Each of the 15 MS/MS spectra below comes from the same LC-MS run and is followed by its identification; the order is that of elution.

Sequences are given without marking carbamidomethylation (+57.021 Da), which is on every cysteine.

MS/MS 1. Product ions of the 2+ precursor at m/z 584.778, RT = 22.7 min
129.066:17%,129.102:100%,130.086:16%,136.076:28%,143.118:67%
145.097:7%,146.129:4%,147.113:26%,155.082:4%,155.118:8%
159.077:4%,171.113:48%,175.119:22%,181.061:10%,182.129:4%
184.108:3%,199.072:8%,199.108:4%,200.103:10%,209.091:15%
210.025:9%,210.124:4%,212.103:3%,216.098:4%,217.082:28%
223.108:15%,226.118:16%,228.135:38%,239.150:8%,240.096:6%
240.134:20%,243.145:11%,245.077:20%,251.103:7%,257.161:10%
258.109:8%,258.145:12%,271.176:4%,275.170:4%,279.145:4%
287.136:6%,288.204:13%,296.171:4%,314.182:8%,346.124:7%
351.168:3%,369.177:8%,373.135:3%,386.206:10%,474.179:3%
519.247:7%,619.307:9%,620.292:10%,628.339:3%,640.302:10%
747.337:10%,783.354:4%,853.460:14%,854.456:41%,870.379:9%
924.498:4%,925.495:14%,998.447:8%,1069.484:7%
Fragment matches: 129.102 is y(1)-18, 130.086 is y(1)-17, 136.076 is Y immonium, 143.118 is a(2), 147.113 is y(1), 171.113 is b(2), 200.103 is internal-AGA, 210.124 is b(3)-18, 216.098 is internal-GAS, 228.135 is b(3), 257.161 is y(2)-18, 258.145 is y(2)-17, 275.170 is y(2), 287.136 is internal-AGAS, 346.124 is internal-TDE, 373.135 is internal-DEQ, 386.206 is b(5), 519.247 is y(4), 620.292 is y(5), 747.337 is b(8)-18, 783.354 is y(6), 870.379 is y(7), 998.447 is y(9), 1069.484 is y(10)
Suggested sequence: VAGASYTDEQK
Conf.: almost certain
Formula: C49H77N13O20; Share of listed intensity explained: 53%; Protein match: Flagellar filament outer layer protein (flaA, Q73M00)

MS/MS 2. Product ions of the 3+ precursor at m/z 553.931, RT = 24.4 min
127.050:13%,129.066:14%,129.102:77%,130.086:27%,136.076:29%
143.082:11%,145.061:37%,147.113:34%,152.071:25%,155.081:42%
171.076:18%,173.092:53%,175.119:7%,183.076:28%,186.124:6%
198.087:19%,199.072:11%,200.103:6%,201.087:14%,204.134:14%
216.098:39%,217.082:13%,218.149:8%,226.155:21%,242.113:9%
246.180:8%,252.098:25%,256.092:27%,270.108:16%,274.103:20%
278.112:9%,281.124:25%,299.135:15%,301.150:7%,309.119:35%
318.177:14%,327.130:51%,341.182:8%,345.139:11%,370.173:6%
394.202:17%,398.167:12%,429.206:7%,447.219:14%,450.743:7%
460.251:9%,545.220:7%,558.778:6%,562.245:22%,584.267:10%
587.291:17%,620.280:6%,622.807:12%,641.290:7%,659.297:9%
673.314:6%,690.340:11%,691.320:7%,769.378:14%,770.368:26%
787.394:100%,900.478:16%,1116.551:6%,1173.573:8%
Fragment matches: 127.050 is internal-SG-18, 129.066 is internal-GA, 129.102 is y(1)-18, 130.086 is y(1)-17, 143.082 is internal-AA, 145.061 is internal-SG, 147.113 is y(1), 173.092 is a(2), 183.076 is b(2)-18, 186.124 is y(2)-18, 198.087 is internal-ASG-18, 199.072 is internal-SE-18, 200.103 is internal-GAA, 201.087 is b(2), 204.134 is y(2), 216.098 is internal-ASG, 217.082 is internal-SE, 226.155 is internal-PK, 256.092 is internal-GSE-18, 270.108 is b(3)-18, 274.103 is internal-GSE, 301.150 is y(3)-17, 318.177 is y(3), 327.130 is b(4)-18, 341.182 is internal-PKD, 345.139 is b(4), 394.202 is y(7)(2+), 398.167 is b(5)-18, 429.206 is y(4)-18, 447.219 is y(4), 450.743 is y(8)(2+), 545.220 is y(5)-17, 558.778 is y(10)(2+), 562.245 is y(5), 584.267 is internal-PKDEN, 587.291 is y(11)(2+), 622.807 is y(12)(2+), 641.290 is internal-PKDENG, 673.314 is y(6)-17, 690.340 is y(6), 769.378 is y(7)-18, 770.368 is y(7)-17, 787.394 is y(7), 900.478 is y(8), 1116.551 is y(10), 1173.573 is y(11)
Suggested sequence: EASGAAGSELPKDENGK
Conf.: almost certain
Formula: C67H110N20O29; Share of listed intensity explained: 76%; Protein match: VWFA domain-containing protein (TDE_2694, Q73J82)

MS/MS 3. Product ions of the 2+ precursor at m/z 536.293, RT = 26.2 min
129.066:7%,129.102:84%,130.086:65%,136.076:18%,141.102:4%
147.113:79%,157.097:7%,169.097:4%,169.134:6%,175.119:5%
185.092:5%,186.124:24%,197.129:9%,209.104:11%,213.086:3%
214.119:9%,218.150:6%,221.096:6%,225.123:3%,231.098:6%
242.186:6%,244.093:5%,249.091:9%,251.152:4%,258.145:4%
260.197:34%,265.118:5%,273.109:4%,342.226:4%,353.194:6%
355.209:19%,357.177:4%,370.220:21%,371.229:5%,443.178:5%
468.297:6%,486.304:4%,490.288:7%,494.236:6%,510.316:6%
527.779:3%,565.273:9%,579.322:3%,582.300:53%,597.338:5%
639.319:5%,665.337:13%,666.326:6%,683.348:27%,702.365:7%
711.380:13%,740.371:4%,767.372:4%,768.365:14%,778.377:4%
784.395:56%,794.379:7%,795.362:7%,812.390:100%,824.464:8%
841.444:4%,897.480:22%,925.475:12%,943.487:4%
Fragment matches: 129.102 is y(1)-18, 130.086 is y(1)-17, 147.113 is y(1), 185.092 is internal-PD-28, 186.124 is a(2), 213.086 is internal-PD, 214.119 is b(2), 231.098 is internal-TE, 242.186 is y(2)-18, 260.197 is y(2), 342.226 is a(3), 353.194 is b(3)-17, 370.220 is b(3), 371.229 is y(3)-18, 443.178 is internal-PDTE, 490.288 is y(4), 527.779 is prec-17(2+), 565.273 is b(5)-17, 582.300 is b(5), 665.337 is b(6)-18, 666.326 is b(6)-17, 683.348 is b(6), 702.365 is y(6), 784.395 is a(7), 794.379 is b(7)-18, 795.362 is b(7)-17, 812.390 is b(7), 841.444 is y(7)-17, 897.480 is a(8), 925.475 is b(8)
Suggested sequence: NVRPDTELK
Conf.: almost certain
Formula: C45H78N14O16; Share of listed intensity explained: 75%; Protein match: TldD/PmbA family protein (TDE_2406, Q73JL2)

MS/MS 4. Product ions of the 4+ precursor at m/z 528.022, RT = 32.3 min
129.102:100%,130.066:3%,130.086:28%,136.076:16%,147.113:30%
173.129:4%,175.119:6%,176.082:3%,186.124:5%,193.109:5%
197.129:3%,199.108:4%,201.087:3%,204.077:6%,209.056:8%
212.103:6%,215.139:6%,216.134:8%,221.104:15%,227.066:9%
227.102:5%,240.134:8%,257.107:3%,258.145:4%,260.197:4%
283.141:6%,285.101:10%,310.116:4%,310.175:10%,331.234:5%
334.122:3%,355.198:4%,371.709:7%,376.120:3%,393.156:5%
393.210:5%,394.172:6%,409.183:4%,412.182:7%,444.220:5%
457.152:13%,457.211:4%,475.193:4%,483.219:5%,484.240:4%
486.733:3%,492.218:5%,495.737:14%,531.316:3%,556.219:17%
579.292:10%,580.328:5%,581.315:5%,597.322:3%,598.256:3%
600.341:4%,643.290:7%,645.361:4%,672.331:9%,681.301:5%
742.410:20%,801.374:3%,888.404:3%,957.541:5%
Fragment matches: 129.102 is y(1)-18, 130.086 is y(1)-17, 147.113 is y(1), 221.104 is b(2)-64, 257.107 is a(2), 260.197 is y(2), 283.141 is internal-PNA, 285.101 is b(2), 310.116 is internal-HGD, 331.234 is y(3), 355.198 is internal-PEK, 371.709 is y(7)(2+), 409.183 is internal-HGDV, 412.182 is internal-PNAE, 457.152 is b(4), 483.219 is internal-PNAEA, 484.240 is internal-PEKE, 492.218 is b(5)-64, 531.316 is y(5), 556.219 is b(5), 597.322 is internal-PEKEI, 600.341 is y(11)(2+), 645.361 is y(6), 742.410 is y(7), 957.541 is y(9)
Suggested sequence: M[Oxidation]HGDVPEKEISKPNAEALK
Conf.: almost certain
Formula: C90H149N25O31S; Share of listed intensity explained: 58%; Protein match: Formate--tetrahydrofolate ligase (fhs, Q73RR6)

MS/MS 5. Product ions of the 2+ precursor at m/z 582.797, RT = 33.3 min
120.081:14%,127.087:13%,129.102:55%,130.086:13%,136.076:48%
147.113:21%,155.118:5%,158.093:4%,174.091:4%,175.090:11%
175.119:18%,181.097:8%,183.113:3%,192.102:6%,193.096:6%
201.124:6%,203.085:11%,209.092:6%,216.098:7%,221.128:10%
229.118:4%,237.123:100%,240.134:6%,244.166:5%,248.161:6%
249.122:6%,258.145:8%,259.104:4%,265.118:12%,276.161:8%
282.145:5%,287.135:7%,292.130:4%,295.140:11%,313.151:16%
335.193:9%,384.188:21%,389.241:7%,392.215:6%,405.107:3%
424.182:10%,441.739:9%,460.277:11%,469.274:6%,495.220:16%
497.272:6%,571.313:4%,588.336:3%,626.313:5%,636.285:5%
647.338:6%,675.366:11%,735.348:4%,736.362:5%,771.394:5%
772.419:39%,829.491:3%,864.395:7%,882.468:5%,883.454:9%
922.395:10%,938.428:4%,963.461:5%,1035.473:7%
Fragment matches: 129.102 is y(1)-18, 130.086 is y(1)-17, 136.076 is Y immonium, 147.113 is y(1), 216.098 is internal-SQ, 237.123 is a(2), 258.145 is y(2)-18, 265.118 is b(2), 287.135 is internal-SQA, 292.130 is internal-YQ, 295.140 is internal-QPS-18, 313.151 is internal-QPS, 384.188 is internal-PSQA, 389.241 is y(3), 441.739 is y(8)-18(2+), 460.277 is y(4), 497.272 is internal-PSQAL, 571.313 is y(5)-17, 588.336 is y(5), 626.313 is internal-PSQALE, 675.366 is y(6), 772.419 is y(7), 882.468 is y(8)-18, 883.454 is y(8)-17
Suggested sequence: TYQPSQALEK
Conf.: almost certain
Formula: C51H81N13O18; Share of listed intensity explained: 61%; Protein match: AMP-binding protein (TDE_0040, Q73RP5)

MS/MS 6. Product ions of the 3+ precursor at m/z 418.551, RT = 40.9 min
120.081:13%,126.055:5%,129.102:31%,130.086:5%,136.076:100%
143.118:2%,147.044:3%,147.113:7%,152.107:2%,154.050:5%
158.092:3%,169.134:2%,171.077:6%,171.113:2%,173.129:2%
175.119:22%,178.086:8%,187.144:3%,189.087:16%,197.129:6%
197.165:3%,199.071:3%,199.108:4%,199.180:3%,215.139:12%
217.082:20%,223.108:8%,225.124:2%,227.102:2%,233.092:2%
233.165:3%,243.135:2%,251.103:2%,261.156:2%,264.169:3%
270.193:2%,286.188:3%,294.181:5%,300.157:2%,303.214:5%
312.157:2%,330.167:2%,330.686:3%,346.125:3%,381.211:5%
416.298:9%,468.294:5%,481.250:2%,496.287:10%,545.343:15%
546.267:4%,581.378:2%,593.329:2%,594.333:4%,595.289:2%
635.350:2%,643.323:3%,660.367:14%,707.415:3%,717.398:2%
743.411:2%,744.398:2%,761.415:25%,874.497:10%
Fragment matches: 136.076 is Y immonium, 158.092 is y(1)-17, 175.119 is y(1), 187.144 is internal-LT-28, 189.087 is internal-SE-28, 197.129 is internal-LT-18, 199.071 is internal-SE-18, 215.139 is internal-LT, 217.082 is internal-SE, 223.108 is a(2), 225.124 is internal-EL-18, 233.092 is b(2)-18, 243.135 is internal-EL, 251.103 is b(2), 264.169 is y(4)-18(2+), 286.188 is y(2)-17, 303.214 is y(2), 312.157 is internal-SEL-18, 330.167 is internal-SEL, 330.686 is y(5)(2+), 346.125 is internal-TDE, 381.211 is y(6)(2+), 416.298 is y(3), 545.343 is y(4), 660.367 is y(5), 743.411 is y(6)-18, 761.415 is y(6), 874.497 is y(7)
Suggested sequence: YSELTDELKR
Conf.: almost certain
Formula: C54H88N14O20; Share of listed intensity explained: 65%; Protein match: Chaperone protein DnaK (dnaK, Q73Q16)

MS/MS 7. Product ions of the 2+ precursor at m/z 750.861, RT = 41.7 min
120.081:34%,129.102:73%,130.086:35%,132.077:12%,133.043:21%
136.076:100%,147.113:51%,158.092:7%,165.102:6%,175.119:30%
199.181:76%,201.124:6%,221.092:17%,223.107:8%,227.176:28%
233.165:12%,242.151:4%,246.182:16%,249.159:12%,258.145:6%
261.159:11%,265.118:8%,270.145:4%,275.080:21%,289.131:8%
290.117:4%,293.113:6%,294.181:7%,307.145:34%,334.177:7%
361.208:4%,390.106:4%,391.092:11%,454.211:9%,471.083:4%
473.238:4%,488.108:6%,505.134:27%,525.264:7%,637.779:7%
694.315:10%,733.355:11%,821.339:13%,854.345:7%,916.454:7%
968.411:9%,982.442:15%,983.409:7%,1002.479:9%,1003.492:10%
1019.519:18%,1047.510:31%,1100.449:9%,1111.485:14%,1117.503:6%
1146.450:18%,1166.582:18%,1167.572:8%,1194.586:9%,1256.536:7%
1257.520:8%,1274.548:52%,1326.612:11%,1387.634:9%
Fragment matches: 120.081 is F immonium, 129.102 is y(1)-18, 130.086 is y(1)-17, 133.043 is C(cam) immonium, 136.076 is Y immonium, 147.113 is y(1), 199.181 is a(2), 227.176 is b(2), 265.118 is internal-YE-28, 289.131 is y(2)-18, 290.117 is y(2)-17, 293.113 is internal-YE, 307.145 is y(2), 454.211 is y(3), 637.779 is y(9)(2+), 694.315 is y(10)(2+), 982.442 is y(7), 1019.519 is a(8), 1047.510 is b(8), 1111.485 is y(8), 1166.582 is a(9), 1194.586 is b(9), 1256.536 is y(9)-18, 1257.520 is y(9)-17, 1274.548 is y(9), 1387.634 is y(10)
Suggested sequence: LLYENREEFCK
Conf.: almost certain
Formula: C66H101N17O21S; Share of listed intensity explained: 64%; Protein match: Urocanate hydratase (hutU, Q73JG9)

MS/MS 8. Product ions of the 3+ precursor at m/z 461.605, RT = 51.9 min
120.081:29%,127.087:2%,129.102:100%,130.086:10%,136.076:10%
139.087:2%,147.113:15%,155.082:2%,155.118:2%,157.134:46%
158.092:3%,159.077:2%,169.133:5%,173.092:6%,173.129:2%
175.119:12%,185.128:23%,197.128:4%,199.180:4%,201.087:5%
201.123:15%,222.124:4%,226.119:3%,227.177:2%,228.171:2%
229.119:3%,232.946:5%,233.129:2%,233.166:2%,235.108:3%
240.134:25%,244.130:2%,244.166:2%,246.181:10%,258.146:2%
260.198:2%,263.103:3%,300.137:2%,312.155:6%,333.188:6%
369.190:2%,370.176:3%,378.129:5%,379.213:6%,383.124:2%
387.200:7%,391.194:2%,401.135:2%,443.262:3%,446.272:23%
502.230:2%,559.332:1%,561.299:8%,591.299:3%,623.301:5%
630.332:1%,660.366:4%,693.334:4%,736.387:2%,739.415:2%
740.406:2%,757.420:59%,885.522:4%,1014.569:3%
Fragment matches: 157.134 is a(2), 158.092 is y(1)-17, 175.119 is y(1), 185.128 is b(2), 312.155 is internal-PVD, 333.188 is y(3), 379.213 is y(7)(2+), 443.262 is y(8)(2+), 446.272 is y(4), 561.299 is y(5), 660.366 is y(6), 739.415 is y(7)-18, 757.420 is y(7), 885.522 is y(8)
Suggested sequence: ALLAEKPVDLGTR
Conf.: almost certain
Formula: C61H107N17O19; Share of listed intensity explained: 38%; Protein match: CoA-substrate-specific enzyme activase domain protein (TDE_1695, Q73M16)

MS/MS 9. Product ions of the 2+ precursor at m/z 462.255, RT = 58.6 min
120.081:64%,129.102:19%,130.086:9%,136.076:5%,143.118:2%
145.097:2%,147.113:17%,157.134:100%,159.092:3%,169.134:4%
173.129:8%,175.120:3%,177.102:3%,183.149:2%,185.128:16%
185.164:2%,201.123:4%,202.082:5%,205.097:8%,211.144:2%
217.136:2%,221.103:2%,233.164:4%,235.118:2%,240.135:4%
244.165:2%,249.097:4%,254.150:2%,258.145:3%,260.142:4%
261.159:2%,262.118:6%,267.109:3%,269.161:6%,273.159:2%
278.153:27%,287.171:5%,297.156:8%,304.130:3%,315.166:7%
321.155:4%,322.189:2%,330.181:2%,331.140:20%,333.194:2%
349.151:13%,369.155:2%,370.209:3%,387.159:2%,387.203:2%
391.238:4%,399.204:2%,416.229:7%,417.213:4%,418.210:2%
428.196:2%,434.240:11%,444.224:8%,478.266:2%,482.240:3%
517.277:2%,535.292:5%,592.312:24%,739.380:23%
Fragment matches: 120.081 is F immonium, 129.102 is y(1)-18, 130.086 is y(1)-17, 147.113 is y(1), 157.134 is a(2), 173.129 is internal-SI-28, 177.102 is internal-FG-28, 185.128 is b(2), 201.123 is internal-SI, 202.082 is internal-GGS, 205.097 is internal-FG, 233.164 is internal-IF-28, 240.135 is internal-GSI-18, 258.145 is internal-GSI, 260.142 is y(2)-18, 261.159 is internal-IF, 262.118 is internal-FGG, 278.153 is y(2), 315.166 is internal-GGSI, 349.151 is internal-FGGS, 391.238 is y(3), 478.266 is y(4), 517.277 is y(5)-18, 535.292 is y(5), 592.312 is y(6), 739.380 is y(7)
Suggested sequence: AIFGGSIMK
Conf.: almost certain
Formula: C42H70N10O11S; Share of listed intensity explained: 73%; Protein match: DUF1565 domain-containing protein (TDE_2210, Q73KK8)

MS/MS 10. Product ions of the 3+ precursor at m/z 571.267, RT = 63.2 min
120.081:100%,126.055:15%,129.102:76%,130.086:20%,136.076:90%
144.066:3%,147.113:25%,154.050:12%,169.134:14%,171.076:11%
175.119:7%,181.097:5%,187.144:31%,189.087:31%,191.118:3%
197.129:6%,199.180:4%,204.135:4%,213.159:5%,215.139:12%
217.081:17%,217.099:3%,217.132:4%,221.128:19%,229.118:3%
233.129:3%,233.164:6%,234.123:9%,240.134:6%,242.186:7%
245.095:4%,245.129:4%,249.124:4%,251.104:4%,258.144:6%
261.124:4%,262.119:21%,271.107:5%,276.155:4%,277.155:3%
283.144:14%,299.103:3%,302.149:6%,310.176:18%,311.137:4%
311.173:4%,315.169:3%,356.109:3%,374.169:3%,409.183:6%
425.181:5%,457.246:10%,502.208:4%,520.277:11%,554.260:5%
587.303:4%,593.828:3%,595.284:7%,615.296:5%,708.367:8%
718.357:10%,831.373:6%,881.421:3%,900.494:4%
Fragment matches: 120.081 is F immonium, 129.102 is y(1)-18, 130.086 is y(1)-17, 136.076 is Y immonium, 147.113 is y(1), 189.087 is a(2), 217.081 is b(2), 234.123 is internal-FN-28, 240.134 is internal-KE-18, 242.186 is internal-LK, 258.144 is internal-KE, 262.119 is internal-FN, 283.144 is internal-YF-28, 310.176 is y(2), 311.137 is internal-YF, 425.181 is internal-YFN, 457.246 is y(3), 554.260 is y(4)-17, 587.303 is b(5), 718.357 is y(5), 831.373 is b(7), 881.421 is y(6)
Suggested sequence: SELKEEDYFNFYK
Conf.: almost certain
Formula: C80H110N16O26; Share of listed intensity explained: 64%; Protein match: Chaperone protein HtpG (htpG, P61188)

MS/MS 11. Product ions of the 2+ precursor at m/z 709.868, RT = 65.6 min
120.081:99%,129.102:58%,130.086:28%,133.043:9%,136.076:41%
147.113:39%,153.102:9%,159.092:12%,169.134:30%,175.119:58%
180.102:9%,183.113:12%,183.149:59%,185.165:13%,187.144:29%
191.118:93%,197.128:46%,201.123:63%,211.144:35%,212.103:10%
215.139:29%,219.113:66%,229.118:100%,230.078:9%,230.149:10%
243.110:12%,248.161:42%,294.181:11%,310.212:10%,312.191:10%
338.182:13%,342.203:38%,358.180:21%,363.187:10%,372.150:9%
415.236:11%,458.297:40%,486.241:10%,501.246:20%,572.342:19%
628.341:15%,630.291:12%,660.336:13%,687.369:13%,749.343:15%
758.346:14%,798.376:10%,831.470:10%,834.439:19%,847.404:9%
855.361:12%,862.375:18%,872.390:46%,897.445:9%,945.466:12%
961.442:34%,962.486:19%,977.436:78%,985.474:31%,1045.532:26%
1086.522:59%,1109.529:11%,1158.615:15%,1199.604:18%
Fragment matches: 120.081 is F immonium, 129.102 is y(1)-18, 130.086 is y(1)-17, 147.113 is y(1), 169.134 is a(2), 197.128 is b(2), 230.149 is y(2)-18, 248.161 is y(2), 294.181 is internal-PLT-18, 310.212 is b(3), 312.191 is internal-PLT, 358.180 is internal-PLM[Oxidation], 458.297 is y(4), 486.241 is internal-PLM[Oxidation]Q, 572.342 is y(5), 628.341 is y(11)-64(2+), 660.336 is y(11)(2+), 687.369 is y(6), 834.439 is y(7), 847.404 is b(7), 897.445 is b(8)-64, 945.466 is y(8)-17, 961.442 is b(8), 962.486 is y(8), 1045.532 is y(9)-64, 1109.529 is y(9), 1158.615 is y(10)-64
Suggested sequence: VPLM[Oxidation]QFDNPLTK
Conf.: almost certain
Formula: C64H103N15O19S; Share of listed intensity explained: 38%; Protein match: Protochlamydia outer membrane protein domain-containing protein (TDE_0981, Q73P18)

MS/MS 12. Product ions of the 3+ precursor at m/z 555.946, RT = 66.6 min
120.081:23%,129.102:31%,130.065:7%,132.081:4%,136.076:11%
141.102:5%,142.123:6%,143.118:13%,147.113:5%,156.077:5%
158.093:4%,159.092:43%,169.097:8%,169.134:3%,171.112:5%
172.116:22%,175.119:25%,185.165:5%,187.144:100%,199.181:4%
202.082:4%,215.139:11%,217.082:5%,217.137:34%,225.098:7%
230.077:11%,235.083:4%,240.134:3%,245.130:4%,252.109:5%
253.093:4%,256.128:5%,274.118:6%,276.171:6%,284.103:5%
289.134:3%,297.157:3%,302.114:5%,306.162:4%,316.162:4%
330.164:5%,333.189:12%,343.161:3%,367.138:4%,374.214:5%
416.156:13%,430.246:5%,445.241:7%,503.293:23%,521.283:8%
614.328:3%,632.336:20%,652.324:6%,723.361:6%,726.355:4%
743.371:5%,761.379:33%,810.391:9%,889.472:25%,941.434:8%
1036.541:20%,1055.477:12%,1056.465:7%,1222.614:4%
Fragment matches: 120.081 is F immonium, 143.118 is internal-GI-28, 158.093 is y(1)-17, 159.092 is W immonium, 171.112 is internal-GI, 175.119 is y(1), 187.144 is a(2), 202.082 is internal-ND-28, 215.139 is b(2), 230.077 is internal-ND, 274.118 is internal-DW-28, 276.171 is internal-FK, 302.114 is internal-DW, 316.162 is y(3)-17, 333.189 is y(3), 343.161 is internal-LND, 416.156 is internal-NDW, 445.241 is y(8)(2+), 503.293 is y(5), 614.328 is y(6)-18, 632.336 is y(6), 726.355 is y(12)(2+), 743.371 is y(7)-18, 761.379 is y(7), 889.472 is y(8), 1036.541 is y(9), 1222.614 is y(10)
Suggested sequence: TLNDWFKEEGISAR
Conf.: almost certain
Formula: C74H112N20O24; Share of listed intensity explained: 61%; Protein match: ABC transporter, permease protein, putative (TDE_1851, Q73LL1)

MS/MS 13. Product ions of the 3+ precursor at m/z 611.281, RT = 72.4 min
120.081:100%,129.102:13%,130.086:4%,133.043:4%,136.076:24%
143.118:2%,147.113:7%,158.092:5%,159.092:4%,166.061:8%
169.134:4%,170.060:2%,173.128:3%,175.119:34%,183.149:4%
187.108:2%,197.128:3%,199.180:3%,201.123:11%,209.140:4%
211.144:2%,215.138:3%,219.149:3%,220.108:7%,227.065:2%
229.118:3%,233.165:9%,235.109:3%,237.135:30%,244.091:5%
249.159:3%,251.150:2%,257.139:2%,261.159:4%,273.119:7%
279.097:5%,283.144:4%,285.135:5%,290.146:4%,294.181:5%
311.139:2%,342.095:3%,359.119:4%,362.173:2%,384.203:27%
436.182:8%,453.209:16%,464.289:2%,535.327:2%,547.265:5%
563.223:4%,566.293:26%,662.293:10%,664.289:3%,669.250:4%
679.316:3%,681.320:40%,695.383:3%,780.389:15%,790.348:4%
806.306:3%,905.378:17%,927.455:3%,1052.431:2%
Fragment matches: 120.081 is F immonium, 136.076 is Y immonium, 158.092 is y(1)-17, 175.119 is y(1), 201.123 is internal-DI-28, 209.140 is a(2), 229.118 is internal-DI, 237.135 is b(2), 244.091 is internal-DQ, 257.139 is internal-HF-28, 273.119 is y(2)-17, 279.097 is internal-YD, 283.144 is internal-FY-28, 285.135 is internal-HF, 290.146 is y(2), 311.139 is internal-FY, 359.119 is internal-DQD, 362.173 is internal-DFV, 384.203 is b(3), 436.182 is y(3)-17, 453.209 is y(3), 547.265 is b(4), 563.223 is internal-HFYD, 566.293 is y(4), 662.293 is b(5), 664.289 is y(5)-17, 681.320 is y(5), 780.389 is y(6), 790.348 is b(6), 905.378 is b(7), 927.455 is y(7)
Suggested sequence: VHFYDQDFVDIYDR
Conf.: almost certain
Formula: C85H114N20O26; Share of listed intensity explained: 77%; Protein match: Mannosylglycerate hydrolase MGH1-like glycoside hydrolase domain-containing protein (TDE_0996, Q73P04)

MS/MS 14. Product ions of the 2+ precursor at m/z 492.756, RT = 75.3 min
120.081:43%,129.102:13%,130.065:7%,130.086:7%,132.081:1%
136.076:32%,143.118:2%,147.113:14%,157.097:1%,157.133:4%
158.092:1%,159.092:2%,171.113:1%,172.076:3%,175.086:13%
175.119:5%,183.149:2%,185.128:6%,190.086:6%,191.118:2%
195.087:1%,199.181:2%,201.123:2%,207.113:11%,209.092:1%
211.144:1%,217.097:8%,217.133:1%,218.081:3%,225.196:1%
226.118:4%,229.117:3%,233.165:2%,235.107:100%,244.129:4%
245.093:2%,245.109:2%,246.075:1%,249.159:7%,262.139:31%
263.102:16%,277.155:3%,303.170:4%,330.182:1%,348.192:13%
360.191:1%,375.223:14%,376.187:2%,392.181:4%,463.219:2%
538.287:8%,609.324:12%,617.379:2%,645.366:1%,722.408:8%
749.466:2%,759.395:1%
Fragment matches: 120.081 is F immonium, 129.102 is y(1)-18, 130.086 is y(1)-17, 136.076 is Y immonium, 147.113 is y(1), 157.133 is internal-LA-28, 185.128 is internal-LA, 201.123 is internal-ID-28, 229.117 is internal-ID, 235.107 is a(2), 244.129 is y(2)-18, 245.093 is b(2)-18, 249.159 is internal-YI-28, 262.139 is y(2), 263.102 is b(2), 277.155 is internal-YI, 348.192 is a(3), 375.223 is y(3), 376.187 is b(3), 392.181 is internal-YID, 463.219 is internal-AYID, 538.287 is y(4), 609.324 is y(5), 722.408 is y(6)
Suggested sequence: DFLAYIDK
Conf.: almost certain
Formula: C47H69N9O14; Share of listed intensity explained: 79%; Protein match: MlrC family protein (TDE_1696, Q73M15)

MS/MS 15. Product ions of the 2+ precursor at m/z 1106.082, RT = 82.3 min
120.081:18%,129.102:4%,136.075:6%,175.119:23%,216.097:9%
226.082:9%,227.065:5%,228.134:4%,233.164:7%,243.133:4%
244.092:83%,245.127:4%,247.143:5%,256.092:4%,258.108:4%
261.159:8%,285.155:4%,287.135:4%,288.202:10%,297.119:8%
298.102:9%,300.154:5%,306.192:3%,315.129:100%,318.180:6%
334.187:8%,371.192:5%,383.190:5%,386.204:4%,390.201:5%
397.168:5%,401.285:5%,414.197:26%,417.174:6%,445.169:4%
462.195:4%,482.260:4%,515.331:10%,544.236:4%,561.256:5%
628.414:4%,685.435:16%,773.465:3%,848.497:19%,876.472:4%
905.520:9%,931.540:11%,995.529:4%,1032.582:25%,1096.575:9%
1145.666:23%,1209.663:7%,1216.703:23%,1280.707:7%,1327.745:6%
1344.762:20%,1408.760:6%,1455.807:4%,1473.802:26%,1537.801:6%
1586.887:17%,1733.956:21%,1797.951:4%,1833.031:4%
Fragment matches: 120.081 is F immonium, 136.075 is Y immonium, 175.119 is y(1), 216.097 is a(2), 226.082 is b(2)-18, 227.065 is b(2)-17, 228.134 is internal-LN, 233.164 is internal-FL-28, 243.133 is internal-LE, 244.092 is b(2), 247.143 is internal-VF, 258.108 is internal-EQ, 261.159 is internal-FL, 285.155 is internal-GLN, 287.135 is a(3), 288.202 is y(2), 297.119 is b(3)-18, 298.102 is b(3)-17, 300.154 is internal-EAV, 315.129 is b(3), 318.180 is internal-AVF, 371.192 is internal-LEQ, 386.204 is a(4), 390.201 is internal-FLE, 397.168 is b(4)-17, 401.285 is y(3), 414.197 is b(4), 515.331 is y(4), 544.236 is b(5)-17, 628.414 is y(5), 685.435 is y(6), 848.497 is y(7), 931.540 is y(8)-64, 995.529 is y(8), 1032.582 is y(9)-64, 1096.575 is y(9), 1145.666 is y(10)-64, 1209.663 is y(10), 1216.703 is y(11)-64, 1280.707 is y(11), 1344.762 is y(12)-64, 1408.760 is y(12), 1473.802 is y(13)-64, 1537.801 is y(13), 1586.887 is y(14)-64, 1733.956 is y(15)-64, 1797.951 is y(15), 1833.031 is y(16)-64
Suggested sequence: NEAVFLEQALTM[Oxidation]YGLNILR
Conf.: almost certain
Formula: C99H159N25O30S; Share of listed intensity explained: 89%; Protein match: Serine--tRNA ligase (serS, Q73KB2)

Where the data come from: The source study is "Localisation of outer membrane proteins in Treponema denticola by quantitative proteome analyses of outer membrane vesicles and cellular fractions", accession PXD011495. The sample is from Treponema denticola ATCC 35405. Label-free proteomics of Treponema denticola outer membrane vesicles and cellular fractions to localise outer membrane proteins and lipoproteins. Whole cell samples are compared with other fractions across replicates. Sample conditions: strain: ATCC 35405. Enzyme used for proteolysis: trypsin. Instrument for these spectra: Q Exactive.